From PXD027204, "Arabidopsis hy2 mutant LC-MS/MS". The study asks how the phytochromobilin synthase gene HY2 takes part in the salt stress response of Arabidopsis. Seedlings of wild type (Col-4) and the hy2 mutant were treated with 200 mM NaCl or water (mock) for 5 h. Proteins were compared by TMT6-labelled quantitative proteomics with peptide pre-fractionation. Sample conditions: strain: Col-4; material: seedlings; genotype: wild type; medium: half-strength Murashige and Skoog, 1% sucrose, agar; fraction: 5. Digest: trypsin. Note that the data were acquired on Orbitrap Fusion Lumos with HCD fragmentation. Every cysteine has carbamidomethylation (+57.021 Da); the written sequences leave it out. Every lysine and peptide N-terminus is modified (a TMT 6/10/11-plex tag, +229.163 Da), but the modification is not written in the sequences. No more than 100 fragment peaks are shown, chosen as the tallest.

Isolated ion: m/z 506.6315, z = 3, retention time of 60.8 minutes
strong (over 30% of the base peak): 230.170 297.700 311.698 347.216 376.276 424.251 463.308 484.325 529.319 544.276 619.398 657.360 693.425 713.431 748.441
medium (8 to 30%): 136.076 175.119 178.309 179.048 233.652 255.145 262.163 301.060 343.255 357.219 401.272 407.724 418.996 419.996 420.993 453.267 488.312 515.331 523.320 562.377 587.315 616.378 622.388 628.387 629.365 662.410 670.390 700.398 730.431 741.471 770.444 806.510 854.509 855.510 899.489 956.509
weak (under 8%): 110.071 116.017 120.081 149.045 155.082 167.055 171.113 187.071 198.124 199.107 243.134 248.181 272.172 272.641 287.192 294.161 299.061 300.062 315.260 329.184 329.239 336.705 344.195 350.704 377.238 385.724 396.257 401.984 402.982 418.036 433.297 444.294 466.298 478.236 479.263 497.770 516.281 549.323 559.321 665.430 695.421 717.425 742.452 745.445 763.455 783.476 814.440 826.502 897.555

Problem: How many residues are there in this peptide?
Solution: 10 residues in total.

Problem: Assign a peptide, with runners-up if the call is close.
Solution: GPCLIEGVSK (very likely, 85%); or GPCIIEGVSK (long shot, 15%)
These differ only by I and L, which have the same mass.

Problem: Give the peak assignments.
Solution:
mz,ion
657.360,b4
463.308,y2
544.276,b3
619.398,y4
376.276,y1
230.170,intact tag
748.441,y5
629.365,a4
770.444,b5
956.509,b7
562.377,y3
899.489,b6
730.431,y5-H2O
516.281,a3
742.452,a5
287.192,b1

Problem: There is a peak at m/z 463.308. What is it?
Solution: m/z 463.308 is y2: the last 2 residues (SK), charge 1+.

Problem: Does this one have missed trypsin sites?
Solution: None present.

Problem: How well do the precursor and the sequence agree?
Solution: The calculated m/z equals 506.6302; accordingly, the error equals +2.5 ppm.